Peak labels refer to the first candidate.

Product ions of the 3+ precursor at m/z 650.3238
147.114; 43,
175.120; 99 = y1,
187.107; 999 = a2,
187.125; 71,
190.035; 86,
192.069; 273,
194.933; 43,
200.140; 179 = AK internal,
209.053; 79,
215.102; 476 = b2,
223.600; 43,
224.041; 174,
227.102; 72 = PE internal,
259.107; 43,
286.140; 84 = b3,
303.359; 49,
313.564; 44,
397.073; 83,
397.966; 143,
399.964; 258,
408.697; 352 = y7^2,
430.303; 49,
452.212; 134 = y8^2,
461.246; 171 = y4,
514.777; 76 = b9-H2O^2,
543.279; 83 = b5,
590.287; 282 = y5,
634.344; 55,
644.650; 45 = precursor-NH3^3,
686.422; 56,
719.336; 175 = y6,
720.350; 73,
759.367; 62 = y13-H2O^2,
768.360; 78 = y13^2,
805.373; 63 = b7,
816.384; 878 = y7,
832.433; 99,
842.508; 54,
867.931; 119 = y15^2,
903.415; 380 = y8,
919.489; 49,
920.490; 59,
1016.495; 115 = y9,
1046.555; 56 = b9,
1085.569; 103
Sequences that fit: {"DVAKEFDKLSPEESQAR": 0.99}
Formula: C83H133N23O31 | Calculated monoisotopic mass: 1947.9538 Da | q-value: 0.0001 | Source protein: Reticulocalbin-3 (Rcn3, Q8BH97) | Taxon: Mus musculus | Observed mass: 1947.950 Da | Order not shown by the fragments: D1-V2, F6-D7, S14-A16

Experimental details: This sample is of Mus musculus origin. For digestion, trypsin was used.